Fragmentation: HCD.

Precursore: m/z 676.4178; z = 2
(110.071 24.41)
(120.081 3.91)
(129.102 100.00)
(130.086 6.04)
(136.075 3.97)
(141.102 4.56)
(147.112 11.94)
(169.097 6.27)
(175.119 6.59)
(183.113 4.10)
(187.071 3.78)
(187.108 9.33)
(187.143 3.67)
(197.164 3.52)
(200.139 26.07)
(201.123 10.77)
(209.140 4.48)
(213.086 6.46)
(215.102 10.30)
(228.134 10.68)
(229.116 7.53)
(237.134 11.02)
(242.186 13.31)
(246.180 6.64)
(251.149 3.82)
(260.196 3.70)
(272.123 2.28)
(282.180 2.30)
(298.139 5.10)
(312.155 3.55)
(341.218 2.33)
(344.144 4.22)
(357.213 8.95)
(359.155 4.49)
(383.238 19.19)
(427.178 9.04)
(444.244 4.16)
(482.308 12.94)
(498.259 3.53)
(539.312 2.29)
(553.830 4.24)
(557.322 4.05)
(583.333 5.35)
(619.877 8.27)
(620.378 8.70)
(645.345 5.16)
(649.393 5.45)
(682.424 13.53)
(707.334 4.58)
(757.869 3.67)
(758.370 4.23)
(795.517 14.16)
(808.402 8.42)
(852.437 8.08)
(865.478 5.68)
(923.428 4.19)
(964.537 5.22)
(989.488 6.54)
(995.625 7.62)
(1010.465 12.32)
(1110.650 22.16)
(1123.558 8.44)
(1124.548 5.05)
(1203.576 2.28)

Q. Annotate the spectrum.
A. 147.11 [y1], 246.18 [y2], 383.24 [y3], 482.31 [y4], 682.42 [y6], 795.52 [y7], 995.63 [y9], 1110.65 [y10], 619.88 [y11^2], 242.19 [b2], 357.21 [b3], 444.24 [b4], 557.32 [b5], 553.83 [b10^2], 129.10 [y1-H2O], 130.09 [y1-NH3], 539.31 [b5-H2O], 110.07 [immonium H], 620.38 [y11^2+i]

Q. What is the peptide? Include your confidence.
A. LKDSILSIVHVK
Confidence in the match: very strong, 99%
Next best: none close

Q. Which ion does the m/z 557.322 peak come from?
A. Assignment for m/z 557.322: b5, i.e. the first 5 residues (LKDSI), charge 1+.

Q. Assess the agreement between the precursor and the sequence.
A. Theoretical m/z 676.4190; mass error -1.8 ppm.

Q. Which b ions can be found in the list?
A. b2, b3, b4, b5 and b10.

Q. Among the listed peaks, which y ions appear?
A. y1, y2, y3, y4, y6, y7, y9, y10 and y11.